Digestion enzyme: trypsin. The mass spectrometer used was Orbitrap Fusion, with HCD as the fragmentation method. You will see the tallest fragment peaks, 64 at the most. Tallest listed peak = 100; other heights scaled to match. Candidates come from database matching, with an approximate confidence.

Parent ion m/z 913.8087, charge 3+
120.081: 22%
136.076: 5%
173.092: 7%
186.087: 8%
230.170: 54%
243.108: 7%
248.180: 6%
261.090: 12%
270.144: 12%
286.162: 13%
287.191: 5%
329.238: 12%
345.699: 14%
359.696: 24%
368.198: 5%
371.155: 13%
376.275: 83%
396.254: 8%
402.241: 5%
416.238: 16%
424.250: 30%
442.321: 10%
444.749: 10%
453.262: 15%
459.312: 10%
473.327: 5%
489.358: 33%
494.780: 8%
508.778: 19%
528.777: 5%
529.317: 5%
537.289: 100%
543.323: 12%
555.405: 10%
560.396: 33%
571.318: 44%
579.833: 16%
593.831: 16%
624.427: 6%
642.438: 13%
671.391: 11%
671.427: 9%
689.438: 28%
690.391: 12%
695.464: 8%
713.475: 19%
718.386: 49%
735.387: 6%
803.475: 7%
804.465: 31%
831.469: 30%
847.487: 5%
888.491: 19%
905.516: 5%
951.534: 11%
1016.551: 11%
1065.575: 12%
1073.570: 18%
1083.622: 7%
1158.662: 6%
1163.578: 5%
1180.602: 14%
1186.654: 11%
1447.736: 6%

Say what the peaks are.
120.081: immonium F | 186.087: internal-GQ | 230.170: cleaved tag | 243.108: internal-GQG | 261.090: internal-ME | 286.162: b3 2+ | 287.191: b1 | 359.696: b4 2+ | 376.275: y1 | 396.254: a2 | 416.238: b5 2+ | 424.250: b2 | 444.749: b6 2+ | 489.358: y2 | 508.778: b7 2+ | 528.777: b8-NH3 2+ | 537.289: b8 2+ | 543.323: a3 | 560.396: y3 | 571.318: b3 | 593.831: b9 2+ | 671.427: y4-H2O | 689.438: y4 | 690.391: a4 | 718.386: b4 | 803.475: a5 | 804.465: y5 | 831.469: b5 | 888.491: b6 | 951.534: y6 | 1016.551: b7 | 1065.575: y7 | 1073.570: b8 | 1158.662: a9 | 1163.578: y8-NH3 | 1180.602: y8 | 1186.654: b9

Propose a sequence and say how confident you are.
1. [TMT6plex]-GHFFLGQGLMEIDNFDEAIK[TMT6plex]: confident, 99%

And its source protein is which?
E3 ubiquitin-protein ligase CHIP (STUB1, Q9XYW6), residues 84 to 103.

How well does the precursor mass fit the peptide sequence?
Theoretical m/z 913.8121; mass error -3.7 ppm.